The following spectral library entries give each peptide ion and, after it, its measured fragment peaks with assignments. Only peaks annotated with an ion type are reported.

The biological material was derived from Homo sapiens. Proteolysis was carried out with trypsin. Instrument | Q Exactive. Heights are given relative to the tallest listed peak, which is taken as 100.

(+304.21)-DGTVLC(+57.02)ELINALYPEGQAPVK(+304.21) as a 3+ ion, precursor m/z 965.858
101.071, 20.7 <Q immonium>
136.076, 100.0 <Y immonium>
403.163, 20.2 <LC(+57.02)E internal>
412.182, 23.4 <PEGQ internal>
420.237, 36.4 <b1>
451.315, 76.6 <y1>
578.307, 18.7 <b3>
647.437, 92.8 <y3>
677.369, 34.0 <b4>
790.461, 49.5 <b5>
950.489, 20.3 <b6>
1079.528, 58.4 <b7>
1129.645, 51.8 <y8>
1192.623, 35.1 <b8>
Confidence in the match: 0.99

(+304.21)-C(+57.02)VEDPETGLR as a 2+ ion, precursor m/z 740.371
158.092, 6.7 <y1-17>
175.119, 27.3 <y1>
429.245, 3.4 <y4-17>
437.245, 4.5 <a1>
446.272, 21.0 <y4>
465.241, 14.9 <b1>
564.307, 3.5 <b2>
654.359, 4.2 <y6-18>
655.343, 7.1 <y6-17>
672.368, 100.0 <y6>
693.346, 5.2 <b3>
808.377, 20.6 <b4>
1015.503, 4.8 <y9>
Confidence in the match: 0.99